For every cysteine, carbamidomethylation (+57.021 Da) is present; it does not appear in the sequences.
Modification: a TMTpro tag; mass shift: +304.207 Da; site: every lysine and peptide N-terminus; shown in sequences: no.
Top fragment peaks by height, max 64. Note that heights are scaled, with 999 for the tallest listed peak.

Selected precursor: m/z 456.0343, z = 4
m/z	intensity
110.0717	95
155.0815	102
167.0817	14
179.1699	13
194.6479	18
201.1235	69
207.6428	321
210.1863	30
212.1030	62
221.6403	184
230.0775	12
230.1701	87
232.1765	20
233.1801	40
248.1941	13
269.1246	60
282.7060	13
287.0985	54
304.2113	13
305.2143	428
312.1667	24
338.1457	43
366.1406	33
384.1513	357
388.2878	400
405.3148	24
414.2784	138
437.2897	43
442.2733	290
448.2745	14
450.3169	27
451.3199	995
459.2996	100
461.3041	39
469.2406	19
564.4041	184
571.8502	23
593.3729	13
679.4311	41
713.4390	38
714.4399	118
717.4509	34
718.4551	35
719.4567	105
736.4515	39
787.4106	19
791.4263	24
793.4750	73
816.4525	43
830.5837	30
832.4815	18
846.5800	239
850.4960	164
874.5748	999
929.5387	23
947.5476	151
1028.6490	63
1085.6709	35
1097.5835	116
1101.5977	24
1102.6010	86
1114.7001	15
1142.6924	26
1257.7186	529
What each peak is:
110.0717 → immonium H
155.0815 → int. PG
212.1030 → int. PGG
221.6403 → b1^2
230.0775 → int. GGD
269.1246 → int. PGGG
282.7060 → y2^2
287.0985 → int. GGGD
305.2143 → cleaved tag
384.1513 → int. PGGGD
414.2784 → a1
442.2733 → b1
451.3199 → y1
564.4041 → y2
571.8502 → b6^2
679.4311 → y3
736.4515 → y4
793.4750 → y5
832.4815 → y6-H2O
846.5800 → a2
850.4960 → y6
874.5748 → b2
929.5387 → y7-H2O
947.5476 → y7
1028.6490 → b4
1085.6709 → b5
1114.7001 → a6
1142.6924 → b6
1257.7186 → b7
Interpretation: HKPGGGDIK
Confidence in the match: 0.99
Not ruled out: none
PTMs: only the fixed ones | Molecular formula: C63[13C]21H140N16[15N]6O21 | Monoisotopic mass: 1820.1090 Da | Intensity explained: 72% | Cleavages seen: 8 of 8 | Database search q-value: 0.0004 | Taxon: Python bivittatus | Residues whose order the peaks leave open: none

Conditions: Derived from Python bivittatus. Recorded for this sample: material: heart ventricle tissue; mixed: pooled feeding timepoints (TMT multiplex). Peptides were generated by digestion with trypsin. The mass spectrometer was Q Exactive HF-X. The peak lists were processed by MaxQuant, which moves fragments of known charge to their 1+ m/z.